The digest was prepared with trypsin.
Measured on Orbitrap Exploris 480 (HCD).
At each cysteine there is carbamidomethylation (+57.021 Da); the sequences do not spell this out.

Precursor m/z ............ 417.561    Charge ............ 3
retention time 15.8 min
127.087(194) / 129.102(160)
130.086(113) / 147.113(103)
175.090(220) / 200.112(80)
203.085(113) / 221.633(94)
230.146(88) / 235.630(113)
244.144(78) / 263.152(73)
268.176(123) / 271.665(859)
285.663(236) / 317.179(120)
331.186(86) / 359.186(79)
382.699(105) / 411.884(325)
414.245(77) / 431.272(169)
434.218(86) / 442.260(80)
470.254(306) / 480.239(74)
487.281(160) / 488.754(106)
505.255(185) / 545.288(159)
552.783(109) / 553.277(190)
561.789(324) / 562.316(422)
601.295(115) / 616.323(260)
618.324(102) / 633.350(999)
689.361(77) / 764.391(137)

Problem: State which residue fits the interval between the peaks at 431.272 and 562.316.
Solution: Gap of 131.044 observed, consistent with residue mass 131.040 for methionine (M).

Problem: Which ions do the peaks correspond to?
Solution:
147.11  y1 +K
431.27  y3 +RQ
562.32  y4 +M
633.35  y5 +A
317.18  y5++
764.39  y6 +M
382.70  y6++
561.79  y9++ +RMA
487.28  b4
244.14  b4++
618.32  b5 +M
689.36  b6 +A
488.75  b8++ +MR
552.78  b9++ +Q
129.10  y1-H2O
130.09  y1-NH3
414.25  y3-NH3
545.29  y4-NH3
616.32  y5-NH3
553.28  y9-NH3++
268.18  b2-NH3
200.11  b3-NH3++
470.25  b4-NH3
235.63  b4-NH3++
601.30  b5-NH3
480.24  b8-NH3++
411.88  precursor-NH3+++
175.09  internal MA-CO
203.09  internal MA
359.19  internal RMA

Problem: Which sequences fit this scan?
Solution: KRMAMAMRQK, 0.99

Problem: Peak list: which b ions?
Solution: b4, b5, b6, b8 and b9.

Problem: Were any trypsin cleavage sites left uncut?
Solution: 3 skipped, after K1, R2 and R8.